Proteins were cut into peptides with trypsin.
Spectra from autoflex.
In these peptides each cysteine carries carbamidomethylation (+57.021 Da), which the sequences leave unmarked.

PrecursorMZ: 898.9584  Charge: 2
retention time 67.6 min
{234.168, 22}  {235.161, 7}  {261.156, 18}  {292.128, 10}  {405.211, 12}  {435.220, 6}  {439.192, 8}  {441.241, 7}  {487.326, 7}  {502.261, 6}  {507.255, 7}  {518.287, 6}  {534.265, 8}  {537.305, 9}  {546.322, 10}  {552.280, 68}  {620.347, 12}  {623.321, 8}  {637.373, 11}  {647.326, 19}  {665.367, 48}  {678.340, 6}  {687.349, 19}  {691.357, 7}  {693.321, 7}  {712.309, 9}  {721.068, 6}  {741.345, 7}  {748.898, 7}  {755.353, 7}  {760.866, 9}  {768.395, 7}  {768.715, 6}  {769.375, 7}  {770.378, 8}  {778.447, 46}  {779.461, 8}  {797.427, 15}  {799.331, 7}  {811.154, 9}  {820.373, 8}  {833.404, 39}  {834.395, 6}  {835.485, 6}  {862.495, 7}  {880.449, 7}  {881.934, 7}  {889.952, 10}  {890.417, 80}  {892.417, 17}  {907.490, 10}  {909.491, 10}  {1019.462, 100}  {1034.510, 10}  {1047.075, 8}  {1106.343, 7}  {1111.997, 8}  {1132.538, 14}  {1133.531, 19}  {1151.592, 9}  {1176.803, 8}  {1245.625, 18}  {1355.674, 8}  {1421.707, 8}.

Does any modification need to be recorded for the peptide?
No, there is none to report.

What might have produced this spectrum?
IFYQLLEGGEEETLR
How sure: 0.99

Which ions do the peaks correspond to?
b2 261.156
int YQ 292.128
int YQL 405.211
y4 518.287
b4-H2O 534.265
b4 552.280
y11(2+) 623.321
a5 637.373
y5 647.326
b5 665.367
y12-H2O(2+) 678.340
y12(2+) 687.349
b6 778.447
y7 833.404
precursor-H2O(2+) 889.952
y8 890.417
b7 907.490
y9 1019.462
y10 1132.538
b10-NH3 1133.531
y11 1245.625
y12-H2O 1355.674

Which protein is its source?
Unconventional myosin-Ic (MYO1C, O00159), residues 239 to 253.

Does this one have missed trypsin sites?
No.

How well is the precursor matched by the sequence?
Compared with the calculated m/z (898.9569), the error amounts to +1.7 ppm.

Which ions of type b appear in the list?
b2, b4, b5, b6 and b7.